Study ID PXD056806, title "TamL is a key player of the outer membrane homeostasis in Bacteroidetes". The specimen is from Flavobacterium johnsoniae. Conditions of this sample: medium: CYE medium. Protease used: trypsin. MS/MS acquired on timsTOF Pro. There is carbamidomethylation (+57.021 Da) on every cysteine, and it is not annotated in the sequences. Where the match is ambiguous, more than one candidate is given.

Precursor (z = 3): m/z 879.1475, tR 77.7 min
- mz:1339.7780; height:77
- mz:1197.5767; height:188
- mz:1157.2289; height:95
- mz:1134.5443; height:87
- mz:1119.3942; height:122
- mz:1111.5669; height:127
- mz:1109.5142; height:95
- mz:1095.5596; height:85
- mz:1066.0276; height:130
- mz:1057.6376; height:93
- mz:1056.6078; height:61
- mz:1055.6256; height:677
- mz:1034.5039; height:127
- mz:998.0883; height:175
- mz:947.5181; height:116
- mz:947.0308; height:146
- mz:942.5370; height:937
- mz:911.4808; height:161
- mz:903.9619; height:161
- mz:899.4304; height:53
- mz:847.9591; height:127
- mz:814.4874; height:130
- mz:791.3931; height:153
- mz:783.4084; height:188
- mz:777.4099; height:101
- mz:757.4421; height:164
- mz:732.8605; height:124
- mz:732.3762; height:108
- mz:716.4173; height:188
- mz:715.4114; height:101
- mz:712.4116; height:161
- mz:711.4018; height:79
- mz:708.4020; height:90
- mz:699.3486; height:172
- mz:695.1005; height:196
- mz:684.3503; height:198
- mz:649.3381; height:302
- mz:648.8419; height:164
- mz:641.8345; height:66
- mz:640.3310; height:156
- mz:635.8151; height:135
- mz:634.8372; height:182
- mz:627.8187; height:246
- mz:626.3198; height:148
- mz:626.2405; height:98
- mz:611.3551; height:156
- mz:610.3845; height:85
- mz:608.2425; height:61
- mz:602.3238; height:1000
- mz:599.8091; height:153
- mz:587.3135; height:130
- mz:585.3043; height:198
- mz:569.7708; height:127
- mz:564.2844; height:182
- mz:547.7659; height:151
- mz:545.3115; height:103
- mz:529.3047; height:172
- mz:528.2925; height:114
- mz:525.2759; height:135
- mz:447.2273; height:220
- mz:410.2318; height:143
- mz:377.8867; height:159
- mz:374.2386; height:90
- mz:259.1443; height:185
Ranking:
* NANNTQKGAGIGAVAGGVIGAVLGNNLGK (confidence 90%)
Monoisotopic mass: 2634.4202 Da
Error: +0.2 ppm
Share of listed intensity explained: 42%
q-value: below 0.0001
Precursor neutral mass: 2634.421 Da
Ions assigned:
- mz:1339.7780; height:77; ann:y15
- mz:1197.5767; height:188; ann:b13
- mz:1157.2289; height:95; ann:?
- mz:1134.5443; height:87; ann:?
- mz:1119.3942; height:122; ann:?
- mz:1111.5669; height:127; ann:?
- mz:1109.5142; height:95; ann:b12-NH3
- mz:1095.5596; height:85; ann:?
- mz:1066.0276; height:130; ann:?
- mz:1057.6376; height:93; ann:?
- mz:1056.6078; height:61; ann:?
- mz:1055.6256; height:677; ann:y11
- mz:1034.5039; height:127; ann:?
- mz:998.0883; height:175; ann:?
- mz:947.5181; height:116; ann:?
- mz:947.0308; height:146; ann:?
- mz:942.5370; height:937; ann:y10
- mz:911.4808; height:161; ann:b21^2
- mz:903.9619; height:161; ann:?
- mz:899.4304; height:53; ann:b9
- mz:847.9591; height:127; ann:?
- mz:814.4874; height:130; ann:y8
- mz:791.3931; height:153; ann:?
- mz:783.4084; height:188; ann:?
- mz:777.4099; height:101; ann:?
- mz:757.4421; height:164; ann:?
- mz:732.8605; height:124; ann:b17-NH3^2
- mz:732.3762; height:108; ann:b17-H2O^2
- mz:716.4173; height:188; ann:?
- mz:715.4114; height:101; ann:y7
- mz:712.4116; height:161; ann:?
- mz:711.4018; height:79; ann:y16-NH3^2
- mz:708.4020; height:90; ann:?
- mz:699.3486; height:172; ann:?
- mz:695.1005; height:196; ann:?
- mz:684.3503; height:198; ann:b15^2
- mz:649.3381; height:302; ann:?
- mz:648.8419; height:164; ann:b14^2
- mz:641.8345; height:66; ann:?
- mz:640.3310; height:156; ann:b14-NH3^2
- mz:635.8151; height:135; ann:?
- mz:634.8372; height:182; ann:?
- mz:627.8187; height:246; ann:?
- mz:626.3198; height:148; ann:?
- mz:626.2405; height:98; ann:b6-NH3
- mz:611.3551; height:156; ann:?
- mz:610.3845; height:85; ann:?
- mz:608.2425; height:61; ann:?
- mz:602.3238; height:1000; ann:y6
- mz:599.8091; height:153; ann:?
- mz:587.3135; height:130; ann:?
- mz:585.3043; height:198; ann:y6-NH3
- mz:569.7708; height:127; ann:?
- mz:564.2844; height:182; ann:?
- mz:547.7659; height:151; ann:?
- mz:545.3115; height:103; ann:y5
- mz:529.3047; height:172; ann:?
- mz:528.2925; height:114; ann:?
- mz:525.2759; height:135; ann:?
- mz:447.2273; height:220; ann:?
- mz:410.2318; height:143; ann:?
- mz:377.8867; height:159; ann:?
- mz:374.2386; height:90; ann:?
- mz:259.1443; height:185; ann:?